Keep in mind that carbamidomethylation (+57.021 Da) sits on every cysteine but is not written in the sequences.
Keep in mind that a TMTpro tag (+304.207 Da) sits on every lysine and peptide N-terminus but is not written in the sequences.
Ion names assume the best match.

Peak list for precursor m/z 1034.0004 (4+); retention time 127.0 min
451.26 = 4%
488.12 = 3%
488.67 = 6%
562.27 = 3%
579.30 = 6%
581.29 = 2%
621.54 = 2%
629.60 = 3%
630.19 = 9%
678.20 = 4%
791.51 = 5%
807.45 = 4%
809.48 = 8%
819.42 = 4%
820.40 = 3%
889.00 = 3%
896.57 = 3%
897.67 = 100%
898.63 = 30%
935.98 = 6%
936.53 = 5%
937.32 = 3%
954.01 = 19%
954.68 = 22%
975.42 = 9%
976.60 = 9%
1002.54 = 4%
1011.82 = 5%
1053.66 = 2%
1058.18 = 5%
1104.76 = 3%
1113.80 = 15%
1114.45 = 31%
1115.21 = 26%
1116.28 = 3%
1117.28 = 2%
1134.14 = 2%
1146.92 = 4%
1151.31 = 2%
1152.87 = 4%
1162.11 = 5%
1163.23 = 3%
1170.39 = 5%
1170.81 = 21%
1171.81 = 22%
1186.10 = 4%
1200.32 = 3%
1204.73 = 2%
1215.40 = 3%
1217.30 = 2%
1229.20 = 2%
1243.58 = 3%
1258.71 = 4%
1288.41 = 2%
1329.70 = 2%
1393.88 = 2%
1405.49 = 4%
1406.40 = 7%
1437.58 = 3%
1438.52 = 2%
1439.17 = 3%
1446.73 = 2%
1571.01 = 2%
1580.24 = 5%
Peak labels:
y_1 451.26
y_2 579.30
y_4 807.45
y_6 975.42
y_7²⁺ 581.29
y_8 1258.71
y_8²⁺ 630.19
y_12²⁺ 897.67
y_13²⁺ 954.01
b_4 809.48
b_5 896.57
b_9 1405.49
b_16²⁺ 1114.45
b_17²⁺ 1170.81
y_2-NH3 562.27
Possible identities: {"EEFVSSQMYSTNYDQILPDCYPWPAEVQK": 0.90}
Molecular formula: C174[13C]14H276N38[15N]4O58S2 | Theoretical neutral mass: 4131.9731 Da | Backbone bonds with an ion: 11 of 28 | Protein: NADP-dependent malic enzyme (Me1, P06801) | Organism: Mus musculus | Residues whose order the peaks leave open: E1-V4, S6-Y9, S10-I16, P18-Y21, P24-A25, E26-V27

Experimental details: The sample was obtained from Mus musculus. Sample conditions: material: retina; mixed conditions: nine mouse strains at 4, 12 and 18 months, both sexes, plus pooled carrier channel. The protease used was trypsin. Mass spectrometer: Orbitrap Eclipse. Fragmentation method: CID. Fragments were measured at unit resolution, so match them within 0.5 m/z.